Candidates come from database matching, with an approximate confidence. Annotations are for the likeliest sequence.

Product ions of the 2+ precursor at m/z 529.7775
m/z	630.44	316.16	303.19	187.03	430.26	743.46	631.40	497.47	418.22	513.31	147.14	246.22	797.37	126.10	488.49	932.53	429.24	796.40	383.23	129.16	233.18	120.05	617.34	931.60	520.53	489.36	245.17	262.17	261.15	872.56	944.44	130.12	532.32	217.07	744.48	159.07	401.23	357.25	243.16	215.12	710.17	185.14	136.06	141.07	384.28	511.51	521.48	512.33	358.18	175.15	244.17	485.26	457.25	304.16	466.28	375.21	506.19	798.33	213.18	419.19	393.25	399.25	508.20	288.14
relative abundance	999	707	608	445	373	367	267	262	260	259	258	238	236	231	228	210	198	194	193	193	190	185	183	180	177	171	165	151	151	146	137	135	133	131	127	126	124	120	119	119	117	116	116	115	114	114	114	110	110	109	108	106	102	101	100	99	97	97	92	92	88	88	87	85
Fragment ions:
mz,ion
159.07,a2
175.15,y1
187.03,b2
288.14,a3
303.19,y2
316.16,b3
401.23,y3-NH3 or a4
418.22,y3
419.19,y3 iso1
429.24,b4
513.31,y4-H2O
630.44,y5
631.40,y5 iso1
743.46,y6
744.48,y6 iso1
872.56,y7
ID: ADEIVLDQR
Reliability: confident
Could also be: -
Modified residues: none; Precursor mass error: +0.1 ppm; Matched intensity: 40%; From protein: ATP synthase gamma chain (atpG, B8I578); Position in protein: 203-211; Species: Ruminiclostridium cellulolyticum; Order not shown by the fragments: A1-D2, V5-L6

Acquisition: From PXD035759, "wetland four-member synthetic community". Cell pellets lysed in SDS/DTT buffer at 60 °C, TCA/acetone precipitation, filter-aided sample preparation with Trypsin/LysC digestion; 2D-LC-MS/MS, label-free, on an Orbitrap instrument. Sample details: organism: Ruminiclostridium cellulolyticum + Desulfovibrio vulgaris + Methanospirillum hungatei + Methanosaeta concilii; strain: H10 + Hildenborough + JF-1 + GP6; material: cells (quad-culture cell pellet); medium: modified VM medium with 10 g/L cellulose. The digestion used trypsin. Mass spectrometer LTQ Orbitrap Elite, fragmentation HCD. Expect fragment mass errors of up to 0.5 m/z.